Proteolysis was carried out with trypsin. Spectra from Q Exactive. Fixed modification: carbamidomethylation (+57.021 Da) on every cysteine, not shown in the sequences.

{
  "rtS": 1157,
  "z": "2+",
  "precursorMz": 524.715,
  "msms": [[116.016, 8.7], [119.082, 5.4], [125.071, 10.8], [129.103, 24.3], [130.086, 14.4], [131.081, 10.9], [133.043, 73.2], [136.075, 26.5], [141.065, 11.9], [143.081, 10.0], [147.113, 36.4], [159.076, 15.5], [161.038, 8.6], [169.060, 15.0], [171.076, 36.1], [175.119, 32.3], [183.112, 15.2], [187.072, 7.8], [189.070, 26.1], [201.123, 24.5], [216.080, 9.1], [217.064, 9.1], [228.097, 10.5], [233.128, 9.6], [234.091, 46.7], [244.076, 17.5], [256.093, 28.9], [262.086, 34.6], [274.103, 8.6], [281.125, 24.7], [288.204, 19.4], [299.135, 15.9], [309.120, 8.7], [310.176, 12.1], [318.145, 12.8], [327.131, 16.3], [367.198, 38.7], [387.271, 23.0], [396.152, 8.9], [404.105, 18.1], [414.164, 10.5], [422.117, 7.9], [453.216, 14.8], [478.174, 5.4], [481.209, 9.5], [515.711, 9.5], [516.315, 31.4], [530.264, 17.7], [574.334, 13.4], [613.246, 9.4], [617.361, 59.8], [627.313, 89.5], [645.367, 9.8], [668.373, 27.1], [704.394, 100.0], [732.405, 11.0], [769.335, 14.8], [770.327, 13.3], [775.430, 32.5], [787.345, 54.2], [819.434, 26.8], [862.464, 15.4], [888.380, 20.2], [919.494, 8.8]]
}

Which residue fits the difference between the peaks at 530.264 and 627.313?
The difference is 97.049, which corresponds to proline (P), residue mass 97.053.

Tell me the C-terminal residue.
The residue is lysine (K).

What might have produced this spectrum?
- CTCPYGYK 0.99

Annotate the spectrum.
129.103 y1-H2O, 130.086 y1-NH3, 133.043 a1, 136.075 immonium Y, 147.113 y1, 234.091 a2, 244.076 b2-H2O, 262.086 b2, 310.176 y2, 318.145 internal PYG, 367.198 y3, 404.105 b3-H2O, 422.117 b3, 478.174 internal CPYG, 481.209 internal PYGY, 515.711 p-H2O 2+, 530.264 y4, 627.313 y5, 787.345 y6
Probably mixed in: EGSASTEVLR (2+), giving 175.119 y1, 187.072 b2, 274.103 b3, 288.204 y2, 387.271 y3, 516.315 y4, 617.361 y5, 704.394 y6, 775.430 y7, 862.464 y8